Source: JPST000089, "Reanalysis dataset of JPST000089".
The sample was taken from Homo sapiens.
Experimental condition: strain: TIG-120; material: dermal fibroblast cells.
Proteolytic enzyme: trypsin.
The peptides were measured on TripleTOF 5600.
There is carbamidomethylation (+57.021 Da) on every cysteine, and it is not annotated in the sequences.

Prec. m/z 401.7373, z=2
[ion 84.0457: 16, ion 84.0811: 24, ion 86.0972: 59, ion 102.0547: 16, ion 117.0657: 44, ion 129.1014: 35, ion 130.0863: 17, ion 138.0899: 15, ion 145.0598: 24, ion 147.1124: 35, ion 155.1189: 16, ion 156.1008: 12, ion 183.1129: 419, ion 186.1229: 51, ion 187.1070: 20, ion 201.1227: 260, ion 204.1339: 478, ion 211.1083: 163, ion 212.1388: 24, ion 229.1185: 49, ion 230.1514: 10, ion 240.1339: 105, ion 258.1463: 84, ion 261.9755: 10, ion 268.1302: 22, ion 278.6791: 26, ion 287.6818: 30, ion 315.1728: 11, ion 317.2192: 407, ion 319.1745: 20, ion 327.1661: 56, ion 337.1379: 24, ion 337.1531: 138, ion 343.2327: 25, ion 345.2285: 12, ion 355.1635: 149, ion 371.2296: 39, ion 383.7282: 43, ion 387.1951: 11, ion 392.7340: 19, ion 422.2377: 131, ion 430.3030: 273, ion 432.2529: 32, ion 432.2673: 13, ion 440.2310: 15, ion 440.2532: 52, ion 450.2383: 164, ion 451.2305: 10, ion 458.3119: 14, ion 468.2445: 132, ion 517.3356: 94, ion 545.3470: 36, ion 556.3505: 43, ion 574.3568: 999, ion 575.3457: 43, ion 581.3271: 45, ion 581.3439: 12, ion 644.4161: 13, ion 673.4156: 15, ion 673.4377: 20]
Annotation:
y1 147.1124
y2 204.1339
y3 317.2192
y4 430.3030
y5 517.3356
y6 574.3568
y6(2+) 287.6818
b2 229.1185
y1-H2O 129.1014
y1-NH3 130.0863
y2-H2O 186.1229
y2-NH3 187.1070
y6-H2O 556.3505
y6-H2O(2+) 278.6791
b2-H2O 211.1083
b3-H2O 268.1302
b4-H2O 355.1635
b5-H2O 468.2445
b6-H2O 581.3271
a1 102.0547
a2 201.1227
a3 258.1463
precursor-H2O(2+) 392.7340
internal GS-CO 117.0657
internal GS 145.0598
internal GSII 371.2296
E-H2O immonium 84.0457
K-NH3 immonium 84.0811
L/I immonium 86.0972
Top hit: EVGSIIGK
Confidence: near certain
Lower-ranked matches: n/a
Mods: none; Monoisotopic mass: 801.4596 Da; Error: +0.5 ppm; Matched intensity: 71%; Bonds covered: 6 of 7; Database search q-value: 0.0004; Neutral mass: 801.460 Da; Stretches of unproven order: E1-V2